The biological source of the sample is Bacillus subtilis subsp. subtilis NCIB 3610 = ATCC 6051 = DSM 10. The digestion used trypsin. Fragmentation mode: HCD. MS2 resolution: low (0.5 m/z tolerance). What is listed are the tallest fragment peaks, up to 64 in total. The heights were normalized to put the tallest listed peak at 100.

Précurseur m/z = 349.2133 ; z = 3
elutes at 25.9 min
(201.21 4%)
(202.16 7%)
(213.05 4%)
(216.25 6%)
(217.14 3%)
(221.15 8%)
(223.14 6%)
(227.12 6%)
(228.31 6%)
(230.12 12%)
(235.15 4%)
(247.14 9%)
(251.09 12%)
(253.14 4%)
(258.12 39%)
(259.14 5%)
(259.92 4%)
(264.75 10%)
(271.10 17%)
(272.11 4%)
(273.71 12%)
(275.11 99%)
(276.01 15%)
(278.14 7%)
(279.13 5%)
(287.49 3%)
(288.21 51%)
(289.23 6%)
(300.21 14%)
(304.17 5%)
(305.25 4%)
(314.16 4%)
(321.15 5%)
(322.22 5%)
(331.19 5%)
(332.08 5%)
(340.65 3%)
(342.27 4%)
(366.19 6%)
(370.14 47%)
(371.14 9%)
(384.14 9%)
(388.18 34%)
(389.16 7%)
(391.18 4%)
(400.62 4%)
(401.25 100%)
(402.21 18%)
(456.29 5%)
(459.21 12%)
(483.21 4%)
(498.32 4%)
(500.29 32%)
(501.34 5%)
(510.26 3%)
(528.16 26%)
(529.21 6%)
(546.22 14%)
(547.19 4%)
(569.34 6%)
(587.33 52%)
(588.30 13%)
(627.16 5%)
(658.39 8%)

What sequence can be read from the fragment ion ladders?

The neutral mass calculated from the precursor m/z 349.2133 and charge 3+ is 1044.618 Da.

y fragments, read from the C-terminus, starting with one water and one proton (19.018):
y2 288.21: +269.19 = tentatively L/I + R, order unknown
y3 401.25: +113.04 = L/I
y4 500.29: +99.04 = V
y5 587.33: +87.04 = S
y6 658.39: +71.06 = A
MH+ exceeds the last y ion by 387.24, corresponding to residues left unassigned

b series read N-terminus first; origin at a proton (1.007):
b2 275.11: +274.10 = tentatively C(+57.02) + N, or H + H, order unknown
b3 388.18: +113.07 = L/I
b4 459.21: +71.03 = A
b5 546.22: +87.01 = S

Partial sequence: [274.10 Da]LASVL[269.19 Da]. I and L are not distinguished.

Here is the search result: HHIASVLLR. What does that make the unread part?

HH weighs 274.118, for the gap of 274.10.
LR weighs 269.185, for the gap of 269.19.
The peptide's calculated mass is 1044.619 Da.

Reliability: 0.99
Matched peaks:
| m/z | ion |
|---|---|
| 221.15 | b4-H2O²⁺ |
| 230.12 | b4²⁺ |
| 247.14 | a2 |
| 251.09 | y4²⁺ |
| 264.75 | b5-H2O²⁺ |
| 271.10 | y2-NH3 |
| 273.71 | b5²⁺ |
| 275.11 | b2 |
| 288.21 | y2 |
| 370.14 | b3-H2O |
| 371.14 | b3-H2O+i |
| 384.14 | y3-NH3 |
| 388.18 | b3 |
| 389.16 | b3+i |
| 401.25 | y3 |
| 402.21 | y3+i |
| 459.21 | b4 |
| 500.29 | y4 |
| 501.34 | y4+i |
| 546.22 | b5 |
| 547.19 | b5+i |
| 587.33 | y5 |
| 588.30 | y5+i |
| 658.39 | y6 |